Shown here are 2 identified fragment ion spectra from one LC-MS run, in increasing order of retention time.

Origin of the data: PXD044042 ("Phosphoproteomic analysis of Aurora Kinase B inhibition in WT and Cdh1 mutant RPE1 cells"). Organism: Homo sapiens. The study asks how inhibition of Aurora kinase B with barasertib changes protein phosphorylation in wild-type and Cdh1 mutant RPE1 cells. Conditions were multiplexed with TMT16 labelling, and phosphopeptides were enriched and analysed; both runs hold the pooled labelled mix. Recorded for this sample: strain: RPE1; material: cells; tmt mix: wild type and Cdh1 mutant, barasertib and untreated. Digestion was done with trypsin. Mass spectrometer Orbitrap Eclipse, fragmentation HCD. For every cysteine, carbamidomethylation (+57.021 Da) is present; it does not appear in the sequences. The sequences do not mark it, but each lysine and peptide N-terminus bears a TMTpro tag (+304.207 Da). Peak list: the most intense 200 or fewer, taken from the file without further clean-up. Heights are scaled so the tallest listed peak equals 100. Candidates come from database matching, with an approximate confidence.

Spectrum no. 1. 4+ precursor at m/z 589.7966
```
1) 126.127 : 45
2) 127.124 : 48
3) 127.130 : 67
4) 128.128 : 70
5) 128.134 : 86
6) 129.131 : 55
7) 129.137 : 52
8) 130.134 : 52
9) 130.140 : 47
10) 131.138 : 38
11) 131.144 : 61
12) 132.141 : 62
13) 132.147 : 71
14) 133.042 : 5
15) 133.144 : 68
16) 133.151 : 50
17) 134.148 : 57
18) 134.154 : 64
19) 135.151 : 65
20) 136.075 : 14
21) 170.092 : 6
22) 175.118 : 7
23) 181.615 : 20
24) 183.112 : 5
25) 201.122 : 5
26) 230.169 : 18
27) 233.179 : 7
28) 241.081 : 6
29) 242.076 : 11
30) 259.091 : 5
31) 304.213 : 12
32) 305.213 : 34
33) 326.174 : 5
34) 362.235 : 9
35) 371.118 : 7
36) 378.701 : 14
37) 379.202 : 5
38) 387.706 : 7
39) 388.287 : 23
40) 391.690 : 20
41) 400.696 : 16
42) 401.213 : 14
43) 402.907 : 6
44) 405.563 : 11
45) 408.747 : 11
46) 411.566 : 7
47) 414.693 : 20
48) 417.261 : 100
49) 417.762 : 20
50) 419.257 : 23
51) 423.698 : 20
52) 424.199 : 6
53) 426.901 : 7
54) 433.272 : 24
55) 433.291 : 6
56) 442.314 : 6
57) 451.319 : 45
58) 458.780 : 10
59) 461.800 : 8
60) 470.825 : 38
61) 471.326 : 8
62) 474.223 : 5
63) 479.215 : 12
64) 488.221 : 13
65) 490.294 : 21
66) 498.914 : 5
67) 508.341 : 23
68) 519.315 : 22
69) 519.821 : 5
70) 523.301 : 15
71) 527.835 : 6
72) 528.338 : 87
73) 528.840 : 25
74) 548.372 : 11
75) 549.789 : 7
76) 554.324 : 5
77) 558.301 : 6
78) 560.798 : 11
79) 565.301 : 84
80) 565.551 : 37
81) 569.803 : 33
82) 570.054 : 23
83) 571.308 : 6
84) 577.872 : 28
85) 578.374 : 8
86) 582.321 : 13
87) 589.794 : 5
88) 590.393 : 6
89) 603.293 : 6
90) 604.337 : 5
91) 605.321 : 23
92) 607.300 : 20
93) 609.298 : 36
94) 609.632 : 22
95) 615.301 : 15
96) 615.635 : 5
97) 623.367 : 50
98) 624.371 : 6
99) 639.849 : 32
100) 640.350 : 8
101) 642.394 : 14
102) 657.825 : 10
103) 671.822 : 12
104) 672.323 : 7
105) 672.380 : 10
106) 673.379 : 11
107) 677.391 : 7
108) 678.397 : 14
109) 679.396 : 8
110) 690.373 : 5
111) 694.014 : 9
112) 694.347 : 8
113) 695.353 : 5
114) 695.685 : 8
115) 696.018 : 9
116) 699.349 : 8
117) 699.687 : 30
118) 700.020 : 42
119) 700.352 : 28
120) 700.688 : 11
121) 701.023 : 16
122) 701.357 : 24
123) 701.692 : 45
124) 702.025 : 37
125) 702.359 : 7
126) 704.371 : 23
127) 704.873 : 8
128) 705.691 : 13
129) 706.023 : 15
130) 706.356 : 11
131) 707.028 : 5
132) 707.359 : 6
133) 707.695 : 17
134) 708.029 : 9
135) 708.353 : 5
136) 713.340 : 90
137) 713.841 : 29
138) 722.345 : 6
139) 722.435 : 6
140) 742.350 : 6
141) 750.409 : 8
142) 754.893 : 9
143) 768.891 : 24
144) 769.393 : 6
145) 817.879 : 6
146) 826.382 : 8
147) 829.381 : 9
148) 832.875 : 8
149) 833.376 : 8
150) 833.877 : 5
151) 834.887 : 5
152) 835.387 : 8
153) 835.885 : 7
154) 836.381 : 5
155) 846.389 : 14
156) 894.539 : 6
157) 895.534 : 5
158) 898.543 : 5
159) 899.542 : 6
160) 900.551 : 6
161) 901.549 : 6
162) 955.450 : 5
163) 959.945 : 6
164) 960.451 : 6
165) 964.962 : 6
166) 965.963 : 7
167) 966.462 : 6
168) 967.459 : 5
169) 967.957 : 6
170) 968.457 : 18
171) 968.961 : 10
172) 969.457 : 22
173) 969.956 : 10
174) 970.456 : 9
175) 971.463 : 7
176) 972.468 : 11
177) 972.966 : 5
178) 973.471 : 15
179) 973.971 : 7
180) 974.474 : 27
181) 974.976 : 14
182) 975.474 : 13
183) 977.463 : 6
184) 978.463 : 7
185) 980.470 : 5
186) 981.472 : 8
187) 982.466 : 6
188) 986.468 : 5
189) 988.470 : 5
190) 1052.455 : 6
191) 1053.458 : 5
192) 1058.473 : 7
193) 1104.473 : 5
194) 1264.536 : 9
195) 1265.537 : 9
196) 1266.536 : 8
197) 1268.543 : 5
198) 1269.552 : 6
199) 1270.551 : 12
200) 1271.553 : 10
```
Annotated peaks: 451.319 (y(1)) | 304.213 (y(2)^2) | 417.261 (y(4)^2) | 969.457 (y(12)^2) | 419.257 (b(1)) | 582.321 (b(2)) | 742.350 (b(3)) | 829.381 (b(4)) | 549.789 (b(6)^2) | 607.300 (b(7)^2) | 671.822 (b(8)^2) | 408.747 (y(4)-NH3^2) | 458.780 (y(5)-H3PO4^2) | 523.301 (y(6)-H3PO4^2) | 713.340 (b(9)-H3PO4^2) | 826.382 (b(11)-H3PO4^2) | 554.324 (a(2)) | 565.301 (p-H3PO4^4) | 589.794 (p^4) | 133.042 (imm(C(cam))) | 136.075 (imm(Y)) | 305.213 (cleaved tag) | 126.127 (tag reporter) | 127.124 (tag reporter) | 127.130 (tag reporter) | 128.128 (tag reporter) | 128.134 (tag reporter) | 129.131 (tag reporter) | 129.137 (tag reporter) | 130.134 (tag reporter) | 130.140 (tag reporter) | 131.138 (tag reporter) | 131.144 (tag reporter) | 132.141 (tag reporter) | 132.147 (tag reporter) | 133.144 (tag reporter) | 133.151 (tag reporter) | 134.148 (tag reporter) | 134.154 (tag reporter) | 135.151 (tag reporter) | 417.762 (y(4)^2 M+1) | 565.551 (p-H3PO4^4 M+1) | 672.323 (b(8)^2 M+1) | 713.841 (b(9)-H3PO4^2 M+1) | 969.956 (y(12)^2 M+1) | 970.456 (y(12)^2 M+2)
Ranking: {"NYCSLRDET[+79.9663]PERK": "99%"}
Calculated mass: 2355.1539 Da; Precursor mass error: +1.4 ppm; From protein: Msx2-interacting protein (SPEN, Q96T58); Measured neutral mass: 2355.157 Da

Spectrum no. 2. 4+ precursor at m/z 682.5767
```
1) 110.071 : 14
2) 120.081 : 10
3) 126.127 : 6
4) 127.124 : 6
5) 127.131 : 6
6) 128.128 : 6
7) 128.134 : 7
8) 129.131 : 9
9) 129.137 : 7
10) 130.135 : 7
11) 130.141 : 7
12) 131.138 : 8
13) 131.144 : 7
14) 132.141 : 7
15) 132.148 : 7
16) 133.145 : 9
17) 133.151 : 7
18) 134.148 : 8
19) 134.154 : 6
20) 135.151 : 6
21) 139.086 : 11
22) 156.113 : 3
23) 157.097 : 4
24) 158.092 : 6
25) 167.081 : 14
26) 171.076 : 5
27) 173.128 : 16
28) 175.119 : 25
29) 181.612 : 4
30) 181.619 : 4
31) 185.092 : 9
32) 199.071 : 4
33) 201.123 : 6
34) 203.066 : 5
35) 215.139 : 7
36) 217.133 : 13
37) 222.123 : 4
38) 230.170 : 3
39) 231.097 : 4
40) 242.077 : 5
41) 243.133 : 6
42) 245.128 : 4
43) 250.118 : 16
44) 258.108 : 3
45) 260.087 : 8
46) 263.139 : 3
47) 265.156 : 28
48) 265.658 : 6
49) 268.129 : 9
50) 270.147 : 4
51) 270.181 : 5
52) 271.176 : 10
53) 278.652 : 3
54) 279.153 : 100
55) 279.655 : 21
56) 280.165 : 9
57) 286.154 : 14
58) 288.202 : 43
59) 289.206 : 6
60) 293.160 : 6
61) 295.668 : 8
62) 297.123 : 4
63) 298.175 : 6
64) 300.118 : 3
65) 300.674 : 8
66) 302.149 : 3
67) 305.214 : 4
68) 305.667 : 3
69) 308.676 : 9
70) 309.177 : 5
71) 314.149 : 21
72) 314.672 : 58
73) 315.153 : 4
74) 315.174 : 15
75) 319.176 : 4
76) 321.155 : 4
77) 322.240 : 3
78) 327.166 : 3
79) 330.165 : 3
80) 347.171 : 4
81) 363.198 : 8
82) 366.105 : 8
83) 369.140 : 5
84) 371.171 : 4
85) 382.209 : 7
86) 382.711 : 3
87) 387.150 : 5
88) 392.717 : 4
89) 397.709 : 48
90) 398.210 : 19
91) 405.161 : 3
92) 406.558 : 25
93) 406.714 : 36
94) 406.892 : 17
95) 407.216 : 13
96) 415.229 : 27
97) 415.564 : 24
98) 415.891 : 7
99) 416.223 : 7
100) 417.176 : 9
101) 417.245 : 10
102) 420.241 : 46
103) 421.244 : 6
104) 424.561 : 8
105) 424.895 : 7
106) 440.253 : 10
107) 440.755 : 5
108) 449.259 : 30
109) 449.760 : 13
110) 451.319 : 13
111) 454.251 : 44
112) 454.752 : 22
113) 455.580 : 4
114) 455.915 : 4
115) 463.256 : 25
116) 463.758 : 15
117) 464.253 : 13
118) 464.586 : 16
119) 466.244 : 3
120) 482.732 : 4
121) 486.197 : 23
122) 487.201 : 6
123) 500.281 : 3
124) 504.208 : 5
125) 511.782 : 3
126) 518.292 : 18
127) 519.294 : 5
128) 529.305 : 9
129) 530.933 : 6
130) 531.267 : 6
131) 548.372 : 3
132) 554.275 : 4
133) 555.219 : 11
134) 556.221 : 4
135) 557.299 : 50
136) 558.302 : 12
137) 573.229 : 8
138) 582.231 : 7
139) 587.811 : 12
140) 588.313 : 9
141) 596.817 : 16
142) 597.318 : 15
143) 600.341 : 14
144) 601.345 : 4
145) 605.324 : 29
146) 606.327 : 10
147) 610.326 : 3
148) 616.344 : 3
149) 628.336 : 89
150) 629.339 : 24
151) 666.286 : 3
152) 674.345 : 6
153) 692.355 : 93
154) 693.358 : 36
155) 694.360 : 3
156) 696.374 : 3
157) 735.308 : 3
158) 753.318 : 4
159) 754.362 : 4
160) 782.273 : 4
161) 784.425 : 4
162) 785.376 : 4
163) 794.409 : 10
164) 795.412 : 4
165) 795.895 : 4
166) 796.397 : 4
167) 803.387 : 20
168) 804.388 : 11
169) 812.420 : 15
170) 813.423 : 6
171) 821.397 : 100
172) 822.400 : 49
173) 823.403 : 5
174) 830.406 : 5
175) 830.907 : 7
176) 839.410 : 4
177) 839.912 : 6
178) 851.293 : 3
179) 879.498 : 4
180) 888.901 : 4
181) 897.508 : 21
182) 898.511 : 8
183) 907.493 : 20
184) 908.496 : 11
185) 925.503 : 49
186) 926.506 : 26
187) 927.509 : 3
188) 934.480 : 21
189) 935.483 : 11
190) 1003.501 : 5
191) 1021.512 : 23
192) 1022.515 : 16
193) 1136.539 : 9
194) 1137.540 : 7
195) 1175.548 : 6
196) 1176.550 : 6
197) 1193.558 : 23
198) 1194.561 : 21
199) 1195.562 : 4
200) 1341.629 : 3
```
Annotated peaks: 175.119 (y(1)) | 288.202 (y(2)) | 417.245 (y(3)) | 518.292 (y(4)) | 605.324 (y(5)) | 692.355 (y(6)) | 821.397 (y(7)) | 934.480 (y(8)) | 1021.512 (y(9)) | 1136.539 (y(10)) | 1193.558 (y(11)) | 420.241 (b(1)) | 557.299 (b(2)) | 279.153 (b(2)^2) | 628.336 (b(3)) | 314.672 (b(3)^2) | 363.198 (b(4)^2) | 812.420 (b(5)) | 406.714 (b(5)^2) | 925.503 (b(6)) | 463.256 (b(6)^2) | 511.782 (b(7)^2) | 158.092 (y(1)-NH3) | 271.176 (y(2)-NH3) | 500.281 (y(4)-H2O) | 674.345 (y(6)-H2O) | 803.387 (y(7)-H2O) | 1003.501 (y(9)-H2O) | 1175.548 (y(11)-H2O) | 270.147 (b(2)-H2O^2) | 610.326 (b(3)-H2O) | 305.667 (b(3)-H2O^2) | 794.409 (b(5)-H2O) | 397.709 (b(5)-H2O^2) | 907.493 (b(6)-H2O) | 454.251 (b(6)-H2O^2) | 596.817 (b(9)-H3PO4^2) | 529.305 (a(2)) | 600.341 (a(3)) | 784.425 (a(5)) | 897.508 (a(6)) | 157.097 (internal PS-CO) | 167.081 (internal PS-H2O) | 173.128 (internal SI-CO) | 185.092 (internal PS) | 201.123 (internal SI) | 203.066 (internal DS) | 215.139 (internal LE-CO) | 217.133 (internal PF-CO) | 231.097 (internal TE) | 242.077 (internal GDS-H2O) | 243.133 (internal LE) | 245.128 (internal PF) | 260.087 (internal GDS) | 280.165 (internal PSI-H2O) | 298.175 (internal PSI) | 302.149 (internal PFG) | 330.165 (internal SLE) | 366.105 (internal PTS[+79.9663]) | 405.161 (internal ESST) | 417.176 (internal PFGD) | 504.208 (internal PFGDS) | 110.071 (imm(H)) | 120.081 (imm(F)) | 305.214 (cleaved tag) | 126.127 (tag reporter) | 127.124 (tag reporter) | 127.131 (tag reporter) | 128.128 (tag reporter) | 128.134 (tag reporter) | 129.131 (tag reporter) | 129.137 (tag reporter) | 130.135 (tag reporter) | 130.141 (tag reporter) | 131.138 (tag reporter) | 131.144 (tag reporter) | 132.141 (tag reporter) | 132.148 (tag reporter) | 133.145 (tag reporter) | 133.151 (tag reporter) | 134.148 (tag reporter) | 134.154 (tag reporter) | 135.151 (tag reporter) | 279.655 (b(2)^2 M+1) | 289.206 (y(2) M+1) | 315.174 (b(3)^2 M+1) | 398.210 (b(5)-H2O^2 M+1) | 407.216 (b(5)^2 M+1) | 421.244 (b(1) M+1) | 454.752 (b(6)-H2O^2 M+1) | 463.758 (b(6)^2 M+1) | 519.294 (y(4) M+1) | 558.302 (b(2) M+1) | 597.318 (b(9)-H3PO4^2 M+1) | 601.345 (a(3) M+1) | 606.327 (y(5) M+1) | 629.339 (b(3) M+1) | 693.358 (y(6) M+1) | 694.360 (y(6) M+2) | 795.412 (b(5)-H2O M+1) | 804.388 (y(7)-H2O M+1) | 813.423 (b(5) M+1) | 822.400 (y(7) M+1) | 823.403 (y(7) M+2) | 898.511 (a(6) M+1) | 908.496 (b(6)-H2O M+1) | 926.506 (b(6) M+1) | 927.509 (b(6) M+2) | 935.483 (y(8) M+1) | 1022.515 (y(9) M+1) | 1137.540 (y(10) M+1) | 1176.550 (y(11)-H2O M+1) | 1194.561 (y(11) M+1) | 1195.562 (y(11) M+2)
Ranking: {"DHAPSIPTS[+79.9663]PFGDSLESSTELR": "90%", "DHAPSIPT[+79.9663]SPFGDSLESSTELR": "10%"}
Same sequence; the site is what is uncertain.
Calculated mass: 2726.2761 Da; Precursor mass error: +0.6 ppm; From protein: Microtubule cross-linking factor 1 (MTCL1, Q9Y4B5); Measured neutral mass: 2726.278 Da